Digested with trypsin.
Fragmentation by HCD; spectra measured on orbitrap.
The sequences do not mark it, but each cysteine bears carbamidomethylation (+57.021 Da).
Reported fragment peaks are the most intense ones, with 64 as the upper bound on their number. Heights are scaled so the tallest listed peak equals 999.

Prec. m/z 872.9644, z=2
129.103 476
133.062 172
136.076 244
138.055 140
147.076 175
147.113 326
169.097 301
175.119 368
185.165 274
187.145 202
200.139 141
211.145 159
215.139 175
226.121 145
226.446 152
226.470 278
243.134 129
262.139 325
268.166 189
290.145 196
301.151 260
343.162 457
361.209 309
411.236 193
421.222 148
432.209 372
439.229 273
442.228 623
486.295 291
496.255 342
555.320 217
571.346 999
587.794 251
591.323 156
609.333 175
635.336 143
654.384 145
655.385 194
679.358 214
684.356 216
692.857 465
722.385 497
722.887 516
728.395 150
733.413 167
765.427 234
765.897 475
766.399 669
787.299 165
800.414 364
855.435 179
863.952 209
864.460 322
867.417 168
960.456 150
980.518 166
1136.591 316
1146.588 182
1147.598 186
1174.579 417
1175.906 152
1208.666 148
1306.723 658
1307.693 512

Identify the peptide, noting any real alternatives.
TLSHGIEELGHPLVDK - 0.99

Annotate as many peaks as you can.
129.10: y1-H2O | 147.11: y1 | 187.15: a2 | 211.15: PL internal | 215.14: b2 | 243.13: IE internal | 262.14: y2 | 361.21: y3 | 411.24: a4 | 421.22: b4-H2O | 439.23: b4 | 496.26: b5 | 571.35: y5 | 587.79: b11^2 | 591.32: b6-H2O | 609.33: b6 | 692.86: b13^2 | 722.39: y13^2 | 722.89: y13^2 isotope | 765.43: y7 | 765.90: y14^2 | 766.40: y14^2 isotope | 863.95: p-H2O^2 | 864.46: p-NH3^2 | 867.42: b8 | 980.52: b9 | 1136.59: y10 | 1146.59: a11 | 1147.60: a11 isotope | 1174.58: b11 | 1306.72: y12

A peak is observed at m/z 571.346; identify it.
m/z 571.346 corresponds to y5, i.e. the last 5 residues (PLVDK), charge 1+.